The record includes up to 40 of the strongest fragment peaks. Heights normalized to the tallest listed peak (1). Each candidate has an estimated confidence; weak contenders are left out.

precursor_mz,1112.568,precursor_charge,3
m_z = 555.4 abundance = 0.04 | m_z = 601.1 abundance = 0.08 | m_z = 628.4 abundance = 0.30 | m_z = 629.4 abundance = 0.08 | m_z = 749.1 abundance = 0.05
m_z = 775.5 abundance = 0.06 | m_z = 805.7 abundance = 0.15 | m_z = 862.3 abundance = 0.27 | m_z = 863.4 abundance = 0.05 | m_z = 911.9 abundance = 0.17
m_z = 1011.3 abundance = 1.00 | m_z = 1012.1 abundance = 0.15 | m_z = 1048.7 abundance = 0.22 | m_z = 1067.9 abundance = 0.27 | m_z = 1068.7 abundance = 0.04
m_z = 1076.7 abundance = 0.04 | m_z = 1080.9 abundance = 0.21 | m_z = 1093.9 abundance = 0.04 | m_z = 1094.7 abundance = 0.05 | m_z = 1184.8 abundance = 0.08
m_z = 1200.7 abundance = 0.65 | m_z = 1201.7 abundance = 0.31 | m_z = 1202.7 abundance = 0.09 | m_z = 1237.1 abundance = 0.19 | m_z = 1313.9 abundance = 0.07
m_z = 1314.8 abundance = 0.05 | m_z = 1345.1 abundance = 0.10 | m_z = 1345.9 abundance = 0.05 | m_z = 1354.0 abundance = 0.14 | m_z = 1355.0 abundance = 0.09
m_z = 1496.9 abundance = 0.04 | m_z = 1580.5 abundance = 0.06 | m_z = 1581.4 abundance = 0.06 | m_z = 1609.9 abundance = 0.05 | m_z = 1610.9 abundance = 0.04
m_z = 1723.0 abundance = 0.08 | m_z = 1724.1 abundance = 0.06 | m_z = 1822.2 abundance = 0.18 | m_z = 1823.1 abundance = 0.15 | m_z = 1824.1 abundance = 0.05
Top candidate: RESVPPSIIMSSQKALVS[Phospho]GKPAESSAVAATEK, probability 30%
Peak assignments:
m_z = 555.4 abundance = 0.04 annotation = ? | m_z = 601.1 abundance = 0.08 annotation = ? | m_z = 628.4 abundance = 0.30 annotation = ? | m_z = 629.4 abundance = 0.08 annotation = ? | m_z = 749.1 abundance = 0.05 annotation = ?
m_z = 775.5 abundance = 0.06 annotation = ? | m_z = 805.7 abundance = 0.15 annotation = ? | m_z = 862.3 abundance = 0.27 annotation = ? | m_z = 863.4 abundance = 0.05 annotation = ? | m_z = 911.9 abundance = 0.17 annotation = ?
m_z = 1011.3 abundance = 1.00 annotation = ? | m_z = 1012.1 abundance = 0.15 annotation = ? | m_z = 1048.7 abundance = 0.22 annotation = ? | m_z = 1067.9 abundance = 0.27 annotation = ? | m_z = 1068.7 abundance = 0.04 annotation = ?
m_z = 1076.7 abundance = 0.04 annotation = ? | m_z = 1080.9 abundance = 0.21 annotation = ? | m_z = 1093.9 abundance = 0.04 annotation = ? | m_z = 1094.7 abundance = 0.05 annotation = ? | m_z = 1184.8 abundance = 0.08 annotation = ?
m_z = 1200.7 abundance = 0.65 annotation = ? | m_z = 1201.7 abundance = 0.31 annotation = ? | m_z = 1202.7 abundance = 0.09 annotation = ? | m_z = 1237.1 abundance = 0.19 annotation = b23++ | m_z = 1313.9 abundance = 0.07 annotation = ?
m_z = 1314.8 abundance = 0.05 annotation = ? | m_z = 1345.1 abundance = 0.10 annotation = ? | m_z = 1345.9 abundance = 0.05 annotation = ? | m_z = 1354.0 abundance = 0.14 annotation = ? | m_z = 1355.0 abundance = 0.09 annotation = ?
m_z = 1496.9 abundance = 0.04 annotation = ? | m_z = 1580.5 abundance = 0.06 annotation = ? | m_z = 1581.4 abundance = 0.06 annotation = y31-H2O++ | m_z = 1609.9 abundance = 0.05 annotation = ? | m_z = 1610.9 abundance = 0.04 annotation = ?
m_z = 1723.0 abundance = 0.08 annotation = ? | m_z = 1724.1 abundance = 0.06 annotation = ? | m_z = 1822.2 abundance = 0.18 annotation = ? | m_z = 1823.1 abundance = 0.15 annotation = ? | m_z = 1824.1 abundance = 0.05 annotation = ?

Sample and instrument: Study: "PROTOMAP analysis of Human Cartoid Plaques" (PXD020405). The sample was obtained from Homo sapiens. 100 µg protein extract separated on 10% SDS-PAGE; each lane cut into 22 bands, in-gel trypsin digestion; label-free LC-MS/MS on LTQ or LTQ Orbitrap Velos. Experimental condition: material: carotid atherosclerotic plaque tissue; clinical group: carotid atherosclerosis; method: SDS-PAGE in-gel tryptic digest, label-free LC-MS/MS; fraction: gel band 1. Peptides were generated by digestion with trypsin. Fragmented using CID. MS2 resolution: low (0.5 m/z tolerance).